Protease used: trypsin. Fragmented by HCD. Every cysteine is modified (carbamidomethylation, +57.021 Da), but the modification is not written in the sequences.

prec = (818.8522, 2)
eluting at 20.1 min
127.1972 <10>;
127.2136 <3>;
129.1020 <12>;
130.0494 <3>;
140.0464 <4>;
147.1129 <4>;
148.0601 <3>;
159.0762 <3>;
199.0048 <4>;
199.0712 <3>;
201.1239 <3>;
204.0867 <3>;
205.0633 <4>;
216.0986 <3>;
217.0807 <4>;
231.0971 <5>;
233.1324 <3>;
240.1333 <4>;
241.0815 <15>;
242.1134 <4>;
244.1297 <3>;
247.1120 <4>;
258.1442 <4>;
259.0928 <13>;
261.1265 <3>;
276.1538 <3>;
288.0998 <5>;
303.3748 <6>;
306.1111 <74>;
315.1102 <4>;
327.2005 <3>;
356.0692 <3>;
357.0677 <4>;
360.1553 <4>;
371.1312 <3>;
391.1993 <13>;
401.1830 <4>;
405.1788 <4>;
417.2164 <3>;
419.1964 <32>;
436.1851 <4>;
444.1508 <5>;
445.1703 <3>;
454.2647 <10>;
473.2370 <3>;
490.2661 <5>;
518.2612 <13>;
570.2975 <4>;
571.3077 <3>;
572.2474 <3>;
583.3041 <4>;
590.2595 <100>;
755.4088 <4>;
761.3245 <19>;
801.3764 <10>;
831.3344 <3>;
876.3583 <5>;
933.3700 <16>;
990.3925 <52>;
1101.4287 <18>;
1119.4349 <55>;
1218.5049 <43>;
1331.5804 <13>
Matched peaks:
* 129.1020 = y1-18
* 147.1129 = y1
* 159.0762 = b2
* 205.0633 = int(GM[Oxidation])
* 233.1324 = int(M[Oxidation]I-28)
* 242.1134 = b3-64
* 258.1442 = y2-18
* 261.1265 = int(M[Oxidation]I)
* 276.1538 = y2
* 288.0998 = b3-18
* 306.1111 = b3
* 315.1102 = int(PGC)
* 391.1993 = a4
* 401.1830 = b4-18
* 417.2164 = int(GM[Oxidation]IV)
* 419.1964 = b4
* 436.1851 = y3
* 444.1508 = int(PGCE)
* 454.2647 = b5-64
* 490.2661 = a5
* 518.2612 = b5
* 572.2474 = y5-18
* 583.3041 = b6-64
* 590.2595 = y5
* 761.3245 = y7
* 876.3583 = y8
* 933.3700 = y9
* 990.3925 = y10
* 1101.4287 = y11-18
* 1119.4349 = y11
* 1218.5049 = y12
* 1331.5804 = y13
Call: TGM[Oxidation]IVEGGDGNPGCEK
Conf.: near certain, 99%
Not ruled out: nothing close
Elemental formula: C64H105N19O27S2; Precursor mass error: +1.8 ppm; Share of listed intensity explained: 79%; Bonds covered: 12 of 15; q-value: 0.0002; Measured neutral mass: 1635.690 Da